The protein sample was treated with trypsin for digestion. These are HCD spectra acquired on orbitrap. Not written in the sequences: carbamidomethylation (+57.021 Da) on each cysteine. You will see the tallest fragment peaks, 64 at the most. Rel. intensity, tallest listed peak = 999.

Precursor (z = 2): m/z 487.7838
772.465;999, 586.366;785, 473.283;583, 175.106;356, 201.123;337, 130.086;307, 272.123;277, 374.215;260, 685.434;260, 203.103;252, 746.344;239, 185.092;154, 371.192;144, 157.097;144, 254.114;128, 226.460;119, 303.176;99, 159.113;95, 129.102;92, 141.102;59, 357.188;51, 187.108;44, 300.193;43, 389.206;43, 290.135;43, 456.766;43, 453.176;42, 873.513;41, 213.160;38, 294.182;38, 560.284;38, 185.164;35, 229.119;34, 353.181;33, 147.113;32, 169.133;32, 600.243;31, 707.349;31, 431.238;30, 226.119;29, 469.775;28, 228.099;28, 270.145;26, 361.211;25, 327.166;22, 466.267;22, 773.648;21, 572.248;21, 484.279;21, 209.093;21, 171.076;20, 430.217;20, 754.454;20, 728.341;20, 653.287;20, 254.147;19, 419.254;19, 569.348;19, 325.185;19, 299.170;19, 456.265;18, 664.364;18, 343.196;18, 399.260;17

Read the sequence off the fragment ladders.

The precursor at m/z 487.7838 with charge 2+ has a neutral mass of 973.553 Da.

The y ladder begins at 19.018 (water plus a proton) and is read from the C-terminus:
y 303.176: +284.158 = possibly Q + R
y 374.215: +71.039 = A
y 473.283: +99.068 = V
y 586.366: +113.083 = L/I
y 685.434: +99.068 = V
y 772.465: +87.031 = S
y 873.513: +101.048 = T
Between the last y ion and the whole peptide (MH+): 101.05 = T

Starting from a proton (1.007), the b series reads from the N-terminus:
b2 203.103: +202.096 = possibly A + M, or T + T
b3 290.135: +87.032 = S
b4 389.206: +99.071 = V

From these steps alone: TTSVLVA(284.158 Da). I and L are not distinguished.

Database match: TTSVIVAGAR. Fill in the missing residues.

284.158 Da is GAR, whose residues add up to 284.160.
Calculated mass 973.556 Da; observed 973.553 Da.

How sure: high, 99%
Interpreted peaks: 303.176 y3 +GAR, 374.215 y4 +A, 473.283 y5 +V, 586.366 y6 +I, 685.434 y7 +V, 772.465 y8 +S, 873.513 y9 +T, 203.103 b2 +TT, 290.135 b3 +S, 389.206 b4 +V, 357.188 y4-NH3, 754.454 y8-H2O, 185.092 b2-H2O, 272.123 b3-H2O, 371.192 b4-H2O, 484.279 b5-H2O, 175.106 a2, 159.113 internal SV-CO, 185.164 internal VI-CO, 187.108 internal SV, 213.160 internal VI, 299.170 internal VAGA, 300.193 internal SVI, 399.260 internal SVIV